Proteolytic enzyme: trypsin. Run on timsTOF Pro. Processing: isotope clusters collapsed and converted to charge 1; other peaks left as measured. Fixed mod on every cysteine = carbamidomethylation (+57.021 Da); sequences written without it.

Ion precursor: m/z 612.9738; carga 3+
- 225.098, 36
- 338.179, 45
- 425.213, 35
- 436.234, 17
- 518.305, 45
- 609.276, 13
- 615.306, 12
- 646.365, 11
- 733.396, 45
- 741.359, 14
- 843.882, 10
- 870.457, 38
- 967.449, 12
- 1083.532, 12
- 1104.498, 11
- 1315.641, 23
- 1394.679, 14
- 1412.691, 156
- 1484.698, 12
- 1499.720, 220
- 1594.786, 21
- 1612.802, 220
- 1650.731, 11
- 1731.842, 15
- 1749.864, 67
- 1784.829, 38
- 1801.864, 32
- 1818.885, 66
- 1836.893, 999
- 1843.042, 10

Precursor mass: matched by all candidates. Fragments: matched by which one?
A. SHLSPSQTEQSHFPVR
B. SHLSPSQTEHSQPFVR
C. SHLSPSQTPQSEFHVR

B: SHLSPSQTEHSQPFVR. Count of matched b and y ions: 11 for A, 14 for B and 8 for C.

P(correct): 99%
Annotated peaks: b2 225.098 | b3 338.179 | b4 425.213 | y4 518.305 | y5 646.365 | y6 733.396 | y13-H2O(2+) 741.359 | y7 870.457 | b9 967.449 | y9-NH3 1083.532 | b10 1104.498 | y11 1315.641 | y12-H2O 1394.679 | y12 1412.691 | y13 1499.720 | y14-H2O 1594.786 | y14 1612.802 | y15-H2O 1731.842 | y15 1749.864 | precursor 1836.893